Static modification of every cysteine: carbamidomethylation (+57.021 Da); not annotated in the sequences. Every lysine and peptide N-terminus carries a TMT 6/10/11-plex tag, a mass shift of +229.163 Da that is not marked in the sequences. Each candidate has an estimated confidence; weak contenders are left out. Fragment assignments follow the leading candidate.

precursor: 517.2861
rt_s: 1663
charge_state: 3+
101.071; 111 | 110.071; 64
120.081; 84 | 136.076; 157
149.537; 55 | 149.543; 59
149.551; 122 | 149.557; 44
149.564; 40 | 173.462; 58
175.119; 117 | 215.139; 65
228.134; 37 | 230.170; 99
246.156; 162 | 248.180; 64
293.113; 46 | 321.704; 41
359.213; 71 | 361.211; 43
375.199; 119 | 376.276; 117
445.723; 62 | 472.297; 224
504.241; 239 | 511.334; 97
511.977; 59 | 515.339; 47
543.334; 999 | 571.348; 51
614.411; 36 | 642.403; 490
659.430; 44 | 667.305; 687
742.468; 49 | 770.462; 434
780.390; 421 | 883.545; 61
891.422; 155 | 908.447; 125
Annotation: 175.119 = y1 +R, 246.156 = y2 +A, 375.199 = y3 +E, 504.241 = y4 +E, 667.305 = y5 +Y, 780.390 = y6 +I, 908.447 = y7 +Q, 359.213 = b1 +E, 472.297 = b2 +L, 543.334 = b3 +A, 642.403 = b4 +V, 770.462 = b5 +Q, 883.545 = b6 +I, 891.422 = y7-17, 445.723 = y7-18^2, 515.339 = a3, 614.411 = a4, 742.468 = a5, 228.134 = internal VQ, 293.113 = internal YE, 101.071 = immonium Q, 136.076 = immonium Y, 230.170 = intact tag
Top hit: ELAVQIYEEAR
Conf.: 0.99
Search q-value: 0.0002
Neutral mass: 1548.836 Da
Residues whose order the peaks leave open: none

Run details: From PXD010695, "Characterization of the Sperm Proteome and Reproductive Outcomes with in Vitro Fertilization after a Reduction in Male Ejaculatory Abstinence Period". The specimen is from Homo sapiens. Conditions of this sample: material: sperm from semen; clinical group: normal. Digestion enzyme: trypsin. The peptide ions were fragmented by HCD; the mass spectrometer was Orbitrap Fusion.